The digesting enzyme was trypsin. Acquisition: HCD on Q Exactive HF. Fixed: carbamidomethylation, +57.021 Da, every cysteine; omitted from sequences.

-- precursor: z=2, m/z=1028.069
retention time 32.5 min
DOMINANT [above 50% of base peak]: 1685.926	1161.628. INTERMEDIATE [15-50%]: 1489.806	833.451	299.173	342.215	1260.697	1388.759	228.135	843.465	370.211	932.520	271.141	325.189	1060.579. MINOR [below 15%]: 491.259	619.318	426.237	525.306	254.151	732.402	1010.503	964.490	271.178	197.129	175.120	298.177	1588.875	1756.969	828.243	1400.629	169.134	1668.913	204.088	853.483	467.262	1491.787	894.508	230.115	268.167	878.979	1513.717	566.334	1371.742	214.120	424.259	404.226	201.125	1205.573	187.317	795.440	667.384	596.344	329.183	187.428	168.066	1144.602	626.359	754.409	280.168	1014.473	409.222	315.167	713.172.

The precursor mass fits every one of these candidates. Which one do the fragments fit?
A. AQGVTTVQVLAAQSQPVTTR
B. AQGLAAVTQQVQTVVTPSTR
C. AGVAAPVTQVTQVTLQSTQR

C, that is, AGVAAPVTQVTQVTLQSTQR.

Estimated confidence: high
Fragment assignments: 175.120: y1 +R | 404.226: y3 +TQ | 491.259: y4 +S | 619.318: y5 +Q | 732.402: y6 +L | 833.451: y7 +T | 932.520: y8 +V | 1060.579: y9 +Q | 1161.628: y10 +T | 1260.697: y11 +V | 1388.759: y12 +Q | 1489.806: y13 +T | 1588.875: y14 +V | 1685.926: y15 +P | 843.465: y15^2+ | 1756.969: y16 +A | 878.979: y16^2+ | 228.135: b3 +AGV | 299.173: b4 +A | 370.211: b5 +A | 467.262: b6 +P | 566.334: b7 +V | 667.384: b8 +T | 795.440: b9 +Q | 894.508: b10 +V | 1144.602: y10-NH3 | 1668.913: y15-NH3 | 271.178: a4 | 342.215: a5 | 169.134: internal PV-CO | 197.129: internal PV | 201.125: internal VT | 230.115: internal TQ | 268.167: internal APV | 280.168: internal PVT-H2O | 298.177: internal PVT | 329.183: internal VTQ | 426.237: internal PVTQ | 525.306: internal PVTQV